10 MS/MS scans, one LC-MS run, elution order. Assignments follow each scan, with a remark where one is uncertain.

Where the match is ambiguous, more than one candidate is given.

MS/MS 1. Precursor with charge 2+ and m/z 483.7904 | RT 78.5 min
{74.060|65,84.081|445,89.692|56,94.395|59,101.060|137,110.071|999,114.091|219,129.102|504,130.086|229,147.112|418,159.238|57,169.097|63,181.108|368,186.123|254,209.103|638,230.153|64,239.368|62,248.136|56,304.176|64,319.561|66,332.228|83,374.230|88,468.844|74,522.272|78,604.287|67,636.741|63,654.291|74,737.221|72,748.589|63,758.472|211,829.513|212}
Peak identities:
147.112: y1
332.228: y2
758.472: y6
829.513: y7
209.103: b2
522.272: b5
129.102: y1-H2O
130.086: y1-NH3
304.176: b3-H2O
181.108: a2
84.081: Imm-K-NH3
110.071: Imm-H
Ranked matches:
1. HALEALK[+57.0215]K (0.75)
2. other (0.25)

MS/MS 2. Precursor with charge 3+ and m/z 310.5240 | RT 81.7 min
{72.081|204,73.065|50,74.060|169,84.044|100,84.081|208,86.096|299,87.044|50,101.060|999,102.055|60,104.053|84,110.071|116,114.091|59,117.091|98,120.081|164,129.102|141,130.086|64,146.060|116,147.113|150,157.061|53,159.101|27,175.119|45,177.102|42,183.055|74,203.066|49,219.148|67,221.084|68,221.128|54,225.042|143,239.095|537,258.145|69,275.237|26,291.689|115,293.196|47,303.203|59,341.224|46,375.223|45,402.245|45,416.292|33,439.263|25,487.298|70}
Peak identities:
147.113: y1
74.060: y1 2+
291.689: y4 2+
341.224: y5 2+
129.102: y1-H2O
130.086: y1-NH3
221.128: a2
72.081: Imm-V
84.081: Imm-K-NH3
86.096: Imm-L/I
110.071: Imm-H
120.081: Imm-F
Ranked matches:
1. TFVH[+57.0215]KIK (0.35)
2. TFVHK[+57.0215]IK (0.15)
3. other (0.50)
These differ only in where the modification sits.

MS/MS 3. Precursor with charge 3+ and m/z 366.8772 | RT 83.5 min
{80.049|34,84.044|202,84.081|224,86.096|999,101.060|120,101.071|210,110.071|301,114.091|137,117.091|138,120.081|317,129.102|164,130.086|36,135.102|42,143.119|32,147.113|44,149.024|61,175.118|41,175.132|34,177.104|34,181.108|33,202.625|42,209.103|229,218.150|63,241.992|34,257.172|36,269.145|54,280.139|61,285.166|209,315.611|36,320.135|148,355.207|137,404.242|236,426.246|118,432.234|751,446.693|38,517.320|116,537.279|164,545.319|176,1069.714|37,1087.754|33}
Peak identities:
147.113: y1
218.150: y2
355.207: y3
426.246: y4
285.166: b2
432.234: b3
545.319: b4
129.102: y1-H2O
130.086: y1-NH3
537.279: y5-NH3
269.145: y5-NH3 2+
257.172: a2
404.242: a3
517.320: a4
181.108: AH-CO internal
209.103: AH internal
280.139: AHA internal
84.044: Imm-Q-NH3
84.081: Imm-K-NH3
86.096: Imm-L/I
101.071: Imm-Q
110.071: Imm-H
120.081: Imm-F
Ranked matches:
1. [+57.0215]-RAFIQAHAK (0.70)
2. other (0.30)

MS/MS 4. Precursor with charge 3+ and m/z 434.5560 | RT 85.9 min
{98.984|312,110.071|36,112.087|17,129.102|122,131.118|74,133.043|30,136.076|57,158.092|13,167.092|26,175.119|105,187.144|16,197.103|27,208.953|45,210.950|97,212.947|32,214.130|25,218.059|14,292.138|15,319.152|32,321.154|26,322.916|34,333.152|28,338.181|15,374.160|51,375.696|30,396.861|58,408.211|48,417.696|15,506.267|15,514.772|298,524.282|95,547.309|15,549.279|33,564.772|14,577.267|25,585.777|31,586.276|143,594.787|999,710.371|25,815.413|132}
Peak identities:
175.119: y1
338.181: y2
524.282: y4
815.413: y6
408.211: y6 2+
514.772: y8 2+
594.787: y9 2+
396.861: y9 3+
158.092: y1-NH3
321.154: y2-NH3
506.267: y4-H2O
585.777: y9-H2O 2+
586.276: y9-NH3 2+
214.130: GR internal
218.059: C[+57.0215]G internal
292.138: PH[+57.0215] internal
374.160: C[+57.0215]GR internal
110.071: Imm-H
112.087: Imm-R-NH3
133.043: Imm-C(cam)
136.076: Imm-Y
Ranked matches:
1. IC[+57.0215]GRPH[+57.0215]SVYR (0.75)
2. other (0.25)

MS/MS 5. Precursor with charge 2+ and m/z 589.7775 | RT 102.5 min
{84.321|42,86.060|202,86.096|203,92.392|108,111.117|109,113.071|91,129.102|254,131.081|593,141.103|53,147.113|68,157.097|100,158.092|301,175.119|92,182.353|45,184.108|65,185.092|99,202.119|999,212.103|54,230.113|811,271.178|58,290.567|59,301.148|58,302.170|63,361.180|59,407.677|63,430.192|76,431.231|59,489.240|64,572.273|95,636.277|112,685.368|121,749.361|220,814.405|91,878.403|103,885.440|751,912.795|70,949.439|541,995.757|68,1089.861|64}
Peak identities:
175.119: y1
361.180: y3
489.240: y4
636.277: y5
749.361: y6
878.403: y7
949.439: y8
230.113: b2
301.148: b3
430.192: b4
158.092: y1-NH3
814.405: y7-CH4SO
885.440: y8-CH4SO
212.103: b2-H2O
131.081: a1
202.119: a2
86.096: Imm-L/I
Ranked matches:
1. [+57.0215]-TAAELM[+15.9949]QEGR (0.65)
2. other (0.35)

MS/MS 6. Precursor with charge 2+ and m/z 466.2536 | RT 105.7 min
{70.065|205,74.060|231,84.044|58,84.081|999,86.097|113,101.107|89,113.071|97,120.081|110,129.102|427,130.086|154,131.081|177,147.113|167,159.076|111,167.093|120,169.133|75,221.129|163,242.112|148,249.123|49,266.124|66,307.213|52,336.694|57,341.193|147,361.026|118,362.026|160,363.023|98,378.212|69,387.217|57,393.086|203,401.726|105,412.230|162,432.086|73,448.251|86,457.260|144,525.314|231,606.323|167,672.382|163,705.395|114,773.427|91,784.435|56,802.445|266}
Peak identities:
147.113: y1
341.193: y2
412.230: y3
525.314: y4
672.382: y5
336.694: y5 2+
773.427: y6
387.217: y6 2+
159.076: b2
129.102: y1-H2O
130.086: y1-NH3
378.212: y6-H2O 2+
242.112: b3-H2O
131.081: a2
74.060: Imm-T
84.081: Imm-K-NH3
86.097: Imm-L/I
101.107: Imm-K
120.081: Imm-F
Ranked matches:
1. GTTFLAH[+57.0215]K (0.90)

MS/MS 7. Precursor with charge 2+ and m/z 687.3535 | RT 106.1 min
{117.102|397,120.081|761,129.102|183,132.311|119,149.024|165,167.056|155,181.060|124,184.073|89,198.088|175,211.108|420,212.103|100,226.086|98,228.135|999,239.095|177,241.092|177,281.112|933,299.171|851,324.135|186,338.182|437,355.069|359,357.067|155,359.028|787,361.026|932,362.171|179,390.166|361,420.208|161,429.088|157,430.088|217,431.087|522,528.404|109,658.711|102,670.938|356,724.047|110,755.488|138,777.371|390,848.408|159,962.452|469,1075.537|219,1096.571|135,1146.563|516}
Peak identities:
420.208: y4
777.371: y7
848.408: y8
962.452: y9
1075.537: y10
1146.563: y11
228.135: b2
299.171: b3
129.102: y1-H2O
211.108: b2-NH3
Ranked matches:
1. VQALNATQQN[+0.9840]SAK (0.85)
2. other (0.15)

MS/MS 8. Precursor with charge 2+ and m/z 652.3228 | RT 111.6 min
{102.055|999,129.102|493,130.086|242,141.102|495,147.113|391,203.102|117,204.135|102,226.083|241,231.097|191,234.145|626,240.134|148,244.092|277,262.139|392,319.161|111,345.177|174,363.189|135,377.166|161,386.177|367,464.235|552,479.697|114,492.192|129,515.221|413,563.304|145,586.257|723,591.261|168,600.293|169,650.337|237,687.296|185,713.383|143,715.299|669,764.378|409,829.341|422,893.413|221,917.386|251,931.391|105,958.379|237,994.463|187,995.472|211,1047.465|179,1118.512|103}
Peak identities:
147.113: y1
262.139: y2
377.166: y3
492.192: y4
591.261: y5
1047.465: y9
1118.512: y10
600.293: b5
713.383: b6
464.235: b8 2+
129.102: y1-H2O
130.086: y1-NH3
240.134: b2-NH3
102.055: Imm-E
Ranked matches:
1. K[+57.0215]ADEVIVDDDK (0.40)
2. [+57.0215]-KADEVIVDDDK (0.40)
3. other (0.20)
These differ only in where the modification sits.

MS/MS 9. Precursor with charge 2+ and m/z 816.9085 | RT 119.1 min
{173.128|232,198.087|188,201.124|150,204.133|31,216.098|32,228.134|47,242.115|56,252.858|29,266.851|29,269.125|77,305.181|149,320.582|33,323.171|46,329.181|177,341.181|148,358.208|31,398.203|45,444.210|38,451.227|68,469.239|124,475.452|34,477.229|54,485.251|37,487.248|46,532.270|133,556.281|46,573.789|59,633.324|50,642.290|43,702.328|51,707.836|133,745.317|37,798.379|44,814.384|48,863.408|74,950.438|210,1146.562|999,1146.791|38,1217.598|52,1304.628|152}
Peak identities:
204.133: y1
532.270: y4
633.324: y5
863.408: y7
950.438: y8
1146.562: y10
573.789: y10 2+
1217.598: y11
1304.628: y12
201.124: b2
329.181: b3
487.248: b5
444.210: y3-NH3
707.836: y13-H2O 2+
398.203: b4-H2O
469.239: b5-H2O
173.128: a2
198.087: QS-H2O internal
216.098: QS internal
228.134: VQ internal
Ranked matches:
1. TVQSAPVSTETAQEK[+57.0215] (0.40)
2. TVQSAPVSTETAQE[+57.0215]K (0.35)
3. other (0.25)
These differ only in where the modification sits.

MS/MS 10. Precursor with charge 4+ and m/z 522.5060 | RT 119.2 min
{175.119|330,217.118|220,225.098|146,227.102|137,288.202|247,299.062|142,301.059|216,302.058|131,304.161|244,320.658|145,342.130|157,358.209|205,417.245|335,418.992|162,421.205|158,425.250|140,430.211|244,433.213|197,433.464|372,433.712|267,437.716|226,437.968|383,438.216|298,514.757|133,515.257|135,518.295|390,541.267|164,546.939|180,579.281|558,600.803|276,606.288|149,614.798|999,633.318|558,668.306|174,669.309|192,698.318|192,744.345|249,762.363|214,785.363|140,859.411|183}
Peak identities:
175.119: y1
304.161: y2
417.245: y3
518.295: y4
633.318: y5
762.363: y6
859.411: y7
430.211: y7 2+
744.345: b6
514.757: b8 2+
579.281: b9 2+
614.798: b10 2+
785.363: b13 2+
421.205: y7-H2O 2+
606.288: b10-NH3 2+
358.209: a3
227.102: PE internal
342.130: PED internal
515.257: ETQR internal
Ranked matches:
1. KQEETQRQEAPEDTLER (0.75)
2. other (0.25)

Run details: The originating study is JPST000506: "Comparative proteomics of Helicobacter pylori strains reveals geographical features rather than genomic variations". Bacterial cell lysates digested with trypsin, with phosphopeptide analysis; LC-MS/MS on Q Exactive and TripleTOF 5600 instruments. Experimental condition: organism: Helicobacter pylori. The proteins underwent trypsin digestion.